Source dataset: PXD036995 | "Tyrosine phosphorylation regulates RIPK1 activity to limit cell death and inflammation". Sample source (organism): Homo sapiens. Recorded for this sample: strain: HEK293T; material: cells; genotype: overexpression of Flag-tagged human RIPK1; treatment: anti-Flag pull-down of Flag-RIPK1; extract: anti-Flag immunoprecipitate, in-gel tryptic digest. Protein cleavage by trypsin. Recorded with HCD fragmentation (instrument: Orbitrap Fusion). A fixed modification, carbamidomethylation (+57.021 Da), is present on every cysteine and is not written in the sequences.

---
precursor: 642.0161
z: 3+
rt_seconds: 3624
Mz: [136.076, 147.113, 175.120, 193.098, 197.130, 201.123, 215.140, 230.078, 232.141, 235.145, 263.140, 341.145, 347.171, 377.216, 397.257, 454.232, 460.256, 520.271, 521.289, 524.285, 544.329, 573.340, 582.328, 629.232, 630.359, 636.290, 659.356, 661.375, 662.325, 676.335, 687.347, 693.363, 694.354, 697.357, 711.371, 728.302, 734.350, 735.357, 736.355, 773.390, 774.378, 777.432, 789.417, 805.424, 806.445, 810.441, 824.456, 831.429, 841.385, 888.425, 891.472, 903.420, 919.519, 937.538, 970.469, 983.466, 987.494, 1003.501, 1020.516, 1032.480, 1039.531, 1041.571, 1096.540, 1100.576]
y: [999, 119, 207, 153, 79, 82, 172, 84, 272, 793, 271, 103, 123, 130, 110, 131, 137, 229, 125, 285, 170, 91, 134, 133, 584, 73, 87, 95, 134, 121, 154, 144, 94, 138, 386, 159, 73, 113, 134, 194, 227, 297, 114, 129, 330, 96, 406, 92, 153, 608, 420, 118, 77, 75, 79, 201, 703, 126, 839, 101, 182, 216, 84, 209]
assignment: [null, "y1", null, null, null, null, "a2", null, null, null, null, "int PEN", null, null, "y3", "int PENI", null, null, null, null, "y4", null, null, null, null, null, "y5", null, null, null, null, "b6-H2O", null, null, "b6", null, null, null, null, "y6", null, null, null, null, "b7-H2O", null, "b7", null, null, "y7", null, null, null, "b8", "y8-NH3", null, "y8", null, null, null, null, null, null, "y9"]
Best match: D[Methyl]LKPENILVDNDFHIK
Probability: 0.30
Other candidates: DLKPE[Methyl]NILVDNDFHIK - 0.30; DLK[Methyl]PENILVDNDFHIK - 0.30
These differ only in where the modification sits.
Protein's organism: Homo sapiens | Measured neutral mass: 1923.026 Da